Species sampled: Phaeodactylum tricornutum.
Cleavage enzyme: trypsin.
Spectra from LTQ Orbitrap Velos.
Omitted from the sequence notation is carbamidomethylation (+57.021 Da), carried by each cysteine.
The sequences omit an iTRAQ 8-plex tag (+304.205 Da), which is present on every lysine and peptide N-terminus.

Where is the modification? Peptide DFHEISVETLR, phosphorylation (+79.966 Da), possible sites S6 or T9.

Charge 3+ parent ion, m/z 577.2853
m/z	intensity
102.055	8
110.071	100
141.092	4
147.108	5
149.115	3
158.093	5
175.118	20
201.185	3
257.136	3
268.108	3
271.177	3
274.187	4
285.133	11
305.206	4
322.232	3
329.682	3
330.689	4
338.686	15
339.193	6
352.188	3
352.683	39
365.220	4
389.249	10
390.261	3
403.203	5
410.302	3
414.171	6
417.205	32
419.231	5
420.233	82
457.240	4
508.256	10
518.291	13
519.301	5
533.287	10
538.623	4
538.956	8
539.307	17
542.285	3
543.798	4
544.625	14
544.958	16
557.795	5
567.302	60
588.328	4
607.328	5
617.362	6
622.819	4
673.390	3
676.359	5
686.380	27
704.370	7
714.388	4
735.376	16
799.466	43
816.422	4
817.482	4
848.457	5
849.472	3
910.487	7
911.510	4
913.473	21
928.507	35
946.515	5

S6, not T9, is consistent with y3 at 389.249, y4 at 518.291 and y5 at 617.362. So it is S6: DFHEIS[+79.9663]VETLR.

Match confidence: secure
Fragment assignments: 110.071 [imm H], 420.233 [b1], 567.302 [b2], 799.466 [y7-98], 352.683 [b3^2], 928.507 [y8-98], 417.205 [b4^2], 686.380 [y6-98], 175.118 [y1], 539.307 [a2], 544.958 [p-98^3 isotope], 544.625 [p-98^3], 518.291 [y4], 285.133 [int(FH)], 533.287 [y9-98^2], 389.249 [y3], 508.256 [b6-98^2], 102.055 [imm E], 704.370 [b3], 617.362 [y5], 158.093 [y1-17], 676.359 [a3], 557.795 [b7-98^2], 257.136 [int(FH-28)], 271.177 [y2-17]